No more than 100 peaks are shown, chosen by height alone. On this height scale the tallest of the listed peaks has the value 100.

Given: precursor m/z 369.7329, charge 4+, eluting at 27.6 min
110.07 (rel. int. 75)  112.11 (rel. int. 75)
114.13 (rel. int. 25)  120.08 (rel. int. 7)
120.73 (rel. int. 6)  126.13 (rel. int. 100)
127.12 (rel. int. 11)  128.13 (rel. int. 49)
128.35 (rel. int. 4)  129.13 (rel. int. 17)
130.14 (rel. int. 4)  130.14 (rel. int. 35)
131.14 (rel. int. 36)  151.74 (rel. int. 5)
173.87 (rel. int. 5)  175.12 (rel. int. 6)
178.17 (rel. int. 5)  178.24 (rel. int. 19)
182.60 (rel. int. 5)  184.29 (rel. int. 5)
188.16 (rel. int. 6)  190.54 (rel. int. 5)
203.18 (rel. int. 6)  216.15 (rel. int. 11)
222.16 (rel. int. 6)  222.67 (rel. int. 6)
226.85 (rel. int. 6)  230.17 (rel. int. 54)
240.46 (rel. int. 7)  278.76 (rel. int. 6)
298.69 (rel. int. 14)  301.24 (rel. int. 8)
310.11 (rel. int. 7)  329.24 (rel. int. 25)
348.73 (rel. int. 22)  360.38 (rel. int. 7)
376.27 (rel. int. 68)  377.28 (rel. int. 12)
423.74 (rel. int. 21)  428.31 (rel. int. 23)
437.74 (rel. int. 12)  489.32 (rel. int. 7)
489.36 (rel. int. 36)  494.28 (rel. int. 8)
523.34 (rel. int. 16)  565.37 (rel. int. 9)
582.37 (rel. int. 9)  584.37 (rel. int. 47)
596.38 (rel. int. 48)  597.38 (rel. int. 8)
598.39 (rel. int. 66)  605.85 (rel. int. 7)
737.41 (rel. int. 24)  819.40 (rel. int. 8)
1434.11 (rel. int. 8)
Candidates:
1) (+229.16)-VVHGDHILK(+229.16) | confident, 99%
Modifications: a TMT 6/10/11-plex tag on the N-terminus and a TMT 6/10/11-plex tag on K9
Formula: C62[13C]8H116N16[15N]2O16
Monoisotopic mass: 1474.9026 Da
Error: -0.1 ppm
Backbone bonds with an ion: 7 of 8
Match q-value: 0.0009
Source protein: Cytochrome P450 family 8 subfamily B member 1 (CYP8B1, A0ABI7X064)
Protein positions: 359-367
Peaks accounted for: 110.07 is immonium H; 126.13 is tag reporter; 127.12 is tag reporter; 128.13 is tag reporter; 129.13 is tag reporter; 130.14 is tag reporter; 130.14 is tag reporter; 131.14 is tag reporter; 230.17 is whole tag; 301.24 is a1; 310.11 is int(HGD); 329.24 is b1; 376.27 is y1; 377.28 is y1 13C; 428.31 is b2; 437.74 is b6++; 489.36 is y2; 494.28 is b7++; 565.37 is b3; 737.41 is b5

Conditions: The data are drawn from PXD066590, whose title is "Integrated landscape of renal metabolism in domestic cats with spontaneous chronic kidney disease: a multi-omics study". Source species: Felis catus. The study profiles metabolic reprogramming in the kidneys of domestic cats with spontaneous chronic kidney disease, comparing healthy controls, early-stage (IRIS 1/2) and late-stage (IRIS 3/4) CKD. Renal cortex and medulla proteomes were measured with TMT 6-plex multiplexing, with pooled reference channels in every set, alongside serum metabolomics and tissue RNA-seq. The sample: material: kidney cortex. Digestion enzyme: trypsin. The data come from Orbitrap Fusion Lumos.